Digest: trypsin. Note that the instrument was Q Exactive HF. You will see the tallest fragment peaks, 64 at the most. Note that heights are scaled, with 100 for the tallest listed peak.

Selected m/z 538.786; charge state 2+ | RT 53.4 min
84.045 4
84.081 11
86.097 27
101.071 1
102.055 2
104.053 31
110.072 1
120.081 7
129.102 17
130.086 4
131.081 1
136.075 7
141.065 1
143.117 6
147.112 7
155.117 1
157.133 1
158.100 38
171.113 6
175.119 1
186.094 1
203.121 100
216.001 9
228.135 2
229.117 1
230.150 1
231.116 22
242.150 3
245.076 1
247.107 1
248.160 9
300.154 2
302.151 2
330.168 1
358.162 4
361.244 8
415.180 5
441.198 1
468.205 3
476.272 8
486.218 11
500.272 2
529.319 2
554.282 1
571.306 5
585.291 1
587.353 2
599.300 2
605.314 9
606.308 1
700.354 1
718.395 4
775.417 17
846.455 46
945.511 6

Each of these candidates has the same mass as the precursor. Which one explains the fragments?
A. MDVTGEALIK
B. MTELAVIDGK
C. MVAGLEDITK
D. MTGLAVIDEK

C fits best. b and y ions with a match: 2 for A, 2 for B, 10 for C and 2 for D.

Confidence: secure
Assigned peaks: {"147.112": "y_1 +K", "248.160": "y_2 +T", "361.244": "y_3 +I", "476.272": "y_4 +D", "605.314": "y_5 +E", "718.395": "y_6 +L", "775.417": "y_7 +G", "846.455": "y_8 +A", "231.116": "b_2 +MV", "302.151": "b_3 +A", "129.102": "y_1-H2O", "130.086": "y_1-NH3", "230.150": "y_2-H2O", "203.121": "a_2", "143.117": "internal VA-CO", "171.113": "internal VA", "228.135": "internal VAG", "229.117": "internal DI", "242.150": "internal AGL", "245.076": "internal ED", "300.154": "internal GLE", "358.162": "internal LED", "415.180": "internal GLED", "84.045": "imm. E-H2O", "84.081": "imm. K-NH3", "86.097": "imm. L/I", "102.055": "imm. E", "104.053": "imm. M"}